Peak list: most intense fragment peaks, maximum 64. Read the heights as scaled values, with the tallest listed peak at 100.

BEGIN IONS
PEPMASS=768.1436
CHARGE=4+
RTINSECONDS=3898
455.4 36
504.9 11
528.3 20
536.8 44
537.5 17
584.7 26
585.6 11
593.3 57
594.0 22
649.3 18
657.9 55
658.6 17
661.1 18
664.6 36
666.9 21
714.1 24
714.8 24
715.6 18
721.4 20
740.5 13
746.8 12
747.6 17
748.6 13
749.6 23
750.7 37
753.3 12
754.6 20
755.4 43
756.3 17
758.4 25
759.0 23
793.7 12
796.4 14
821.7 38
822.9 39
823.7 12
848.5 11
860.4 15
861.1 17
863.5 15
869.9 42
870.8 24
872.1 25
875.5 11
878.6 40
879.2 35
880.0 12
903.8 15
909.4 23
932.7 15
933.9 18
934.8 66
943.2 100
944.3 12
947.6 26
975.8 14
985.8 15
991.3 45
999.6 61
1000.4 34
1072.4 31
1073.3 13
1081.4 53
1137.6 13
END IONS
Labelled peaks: 455.4 (b9²⁺), 536.8 (b10²⁺), 593.3 (b11²⁺), 649.3 (b7), 657.9 (b12²⁺), 664.6 (y12²⁺), 714.1 (y13²⁺), 714.8 (b13²⁺), 758.4 (b14²⁺), 796.4 (b8), 821.7 (y15²⁺), 822.9 (b15²⁺), 872.1 (b16²⁺), 878.6 (y16²⁺), 909.4 (b9), 943.2 (y17²⁺), 999.6 (y18²⁺), 1072.4 (b10), 1073.3 (b10 iso1), 1081.4 (y19²⁺), 1137.6 (y20²⁺)
Top candidate: GHGDPNAM(ox)LYLENSQVPTALKETEVLVK - probable
Formula: C134H217N35O45S
Theoretical neutral mass: 3068.5489 Da
Mass error: -1.2 ppm
Cleavages seen: 10 of 27
Neutral mass: 3068.545 Da

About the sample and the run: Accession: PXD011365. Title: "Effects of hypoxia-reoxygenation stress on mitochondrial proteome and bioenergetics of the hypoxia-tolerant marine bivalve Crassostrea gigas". The sample was prepared from Magallana gigas. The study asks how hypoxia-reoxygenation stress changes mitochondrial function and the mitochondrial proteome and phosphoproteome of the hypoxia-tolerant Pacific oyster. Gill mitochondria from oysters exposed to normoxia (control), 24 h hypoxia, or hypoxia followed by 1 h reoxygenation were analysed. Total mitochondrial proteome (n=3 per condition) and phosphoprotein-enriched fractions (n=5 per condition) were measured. Conditions of this sample: material: gill mitochondria. Proteins were cut into peptides with trypsin. The peptide ions were fragmented by CID. Fragment m/z values are accurate only to about 0.5.